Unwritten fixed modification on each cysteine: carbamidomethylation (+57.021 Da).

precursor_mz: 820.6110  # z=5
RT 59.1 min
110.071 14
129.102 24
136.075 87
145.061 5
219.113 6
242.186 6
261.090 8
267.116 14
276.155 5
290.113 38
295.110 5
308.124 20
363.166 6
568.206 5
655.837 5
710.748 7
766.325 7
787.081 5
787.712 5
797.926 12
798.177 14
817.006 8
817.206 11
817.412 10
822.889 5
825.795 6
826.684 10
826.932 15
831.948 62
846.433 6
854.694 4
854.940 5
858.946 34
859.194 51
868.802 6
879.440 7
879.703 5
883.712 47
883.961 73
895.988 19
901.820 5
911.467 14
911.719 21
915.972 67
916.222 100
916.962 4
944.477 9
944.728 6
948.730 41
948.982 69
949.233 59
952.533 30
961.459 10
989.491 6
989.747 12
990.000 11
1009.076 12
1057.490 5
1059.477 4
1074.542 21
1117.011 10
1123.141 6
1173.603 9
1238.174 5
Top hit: GSYMEVEDNRSQVETEDLILKPGVVHVIDIDRGEEK - 99%
Modifications: none | Calculated mass: 4098.0216 Da | Matched intensity: 36% | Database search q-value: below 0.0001 | Protein: Aquaporin-4 (Aqp4, P55088) | Residues: 275-310 | Species: Mus musculus | Measured neutral mass: 4098.019 Da
Peak assignments: y2 = 276.155, y7 = 846.433, y8 = 961.459, y9 = 1074.542, y10 = 1173.603, y11²⁺ = 655.837, y15²⁺ = 831.948, y16²⁺ = 895.988, y17²⁺ = 952.533, y18²⁺ = 1009.076, y19³⁺ = 710.748, y20²⁺ = 1123.141, y22²⁺ = 1238.174, y22³⁺ = 825.795, y23³⁺ = 868.802, y24³⁺ = 901.820, b2 = 145.061, b3 = 308.124, b5 = 568.206, y1-H2O = 129.102, b3-H2O = 290.113, prec-H2O⁵⁺ = 817.006, prec-NH3⁵⁺ = 817.206, Imm-H = 110.071, Imm-Y = 136.075, prec-NH3⁵⁺ iso1 = 817.412

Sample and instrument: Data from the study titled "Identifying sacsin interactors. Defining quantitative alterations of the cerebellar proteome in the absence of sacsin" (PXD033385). Organisms in this study: Homo sapiens and Mus musculus. Sample details: strain: C57BL/6; material: cerebellum; genotype: wild type; extract: whole tissue lysate (8 M urea); method: Orbitrap Exploris 480. Cleaved with trypsin. The method of fragmentation was HCD.